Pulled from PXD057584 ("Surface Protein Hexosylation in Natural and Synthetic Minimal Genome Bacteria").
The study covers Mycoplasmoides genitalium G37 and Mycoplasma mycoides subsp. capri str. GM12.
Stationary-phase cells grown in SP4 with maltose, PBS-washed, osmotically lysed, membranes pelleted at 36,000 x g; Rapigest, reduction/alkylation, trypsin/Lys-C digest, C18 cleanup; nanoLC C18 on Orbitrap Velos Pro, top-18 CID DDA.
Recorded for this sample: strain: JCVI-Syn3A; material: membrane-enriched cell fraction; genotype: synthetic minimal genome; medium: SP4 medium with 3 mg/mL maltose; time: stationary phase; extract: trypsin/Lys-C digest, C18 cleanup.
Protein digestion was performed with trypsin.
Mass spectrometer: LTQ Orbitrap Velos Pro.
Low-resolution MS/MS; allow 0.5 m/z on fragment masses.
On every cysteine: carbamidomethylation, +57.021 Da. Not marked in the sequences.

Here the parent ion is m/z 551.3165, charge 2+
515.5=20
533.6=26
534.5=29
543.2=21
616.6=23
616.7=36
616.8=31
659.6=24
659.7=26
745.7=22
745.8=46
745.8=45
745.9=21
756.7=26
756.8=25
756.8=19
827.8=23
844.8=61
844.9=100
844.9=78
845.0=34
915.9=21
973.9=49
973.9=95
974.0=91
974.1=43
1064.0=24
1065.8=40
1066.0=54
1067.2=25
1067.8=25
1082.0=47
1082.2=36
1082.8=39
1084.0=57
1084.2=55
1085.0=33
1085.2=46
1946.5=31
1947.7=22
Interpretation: KEVETLINR
ID confidence: fairly high
Modified residues: none
Calculated mass: 1100.6190 Da
Precursor mass error: -0.5 ppm
Bond coverage: 5 of 8
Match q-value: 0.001
Specificity: one end was not made by the enzyme
Order not shown by the fragments: L6-R9
Marked peaks: 515.5 y4 | 616.7 y5 | 745.8 y6 | 827.8 y7-NH3 | 844.9 y7 | 973.9 y8